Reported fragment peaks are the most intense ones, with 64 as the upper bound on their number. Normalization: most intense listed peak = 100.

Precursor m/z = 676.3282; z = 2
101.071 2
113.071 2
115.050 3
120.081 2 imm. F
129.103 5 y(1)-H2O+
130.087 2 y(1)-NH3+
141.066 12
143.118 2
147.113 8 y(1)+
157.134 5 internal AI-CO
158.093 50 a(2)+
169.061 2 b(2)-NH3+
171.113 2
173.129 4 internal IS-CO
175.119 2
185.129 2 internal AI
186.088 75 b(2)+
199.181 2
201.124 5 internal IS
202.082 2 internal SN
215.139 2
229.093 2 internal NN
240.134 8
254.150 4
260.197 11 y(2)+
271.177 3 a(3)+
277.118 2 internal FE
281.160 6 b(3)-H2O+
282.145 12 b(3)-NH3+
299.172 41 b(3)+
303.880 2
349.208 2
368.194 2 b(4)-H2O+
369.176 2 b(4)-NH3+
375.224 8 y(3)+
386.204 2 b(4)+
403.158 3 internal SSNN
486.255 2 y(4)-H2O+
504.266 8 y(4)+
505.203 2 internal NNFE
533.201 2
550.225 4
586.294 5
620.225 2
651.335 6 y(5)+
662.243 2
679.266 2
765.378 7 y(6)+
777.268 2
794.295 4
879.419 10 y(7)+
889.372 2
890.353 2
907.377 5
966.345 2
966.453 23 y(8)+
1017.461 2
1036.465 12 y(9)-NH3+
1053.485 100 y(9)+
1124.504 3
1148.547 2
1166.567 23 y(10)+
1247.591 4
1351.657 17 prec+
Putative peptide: NAISSNNFEDLK
Certainty: 99%
Calculated mass: 1350.6416 Da
Precursor mass error: +0.2 ppm
Matched intensity: 84%
Backbone bonds with an ion: 10 of 11
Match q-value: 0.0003
Species: Nitrososphaera viennensis
Precursor neutral mass: 1350.642 Da

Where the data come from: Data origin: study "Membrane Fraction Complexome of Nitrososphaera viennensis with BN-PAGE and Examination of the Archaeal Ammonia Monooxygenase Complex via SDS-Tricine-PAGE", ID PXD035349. The sample is from Nitrososphaera viennensis EN76. Sample conditions: strain: EN76; material: membrane fraction; medium: freshwater medium with ammonium chloride and pyruvate; setting: continuous bioreactor culture; extract: n-dodecyl-beta-D-maltoside solubilised membrane proteins, gel bands. Protease used: trypsin. Analysis was carried out on Q Exactive HF. Where isotope peaks gave a fragment's charge, it was converted to its singly charged m/z.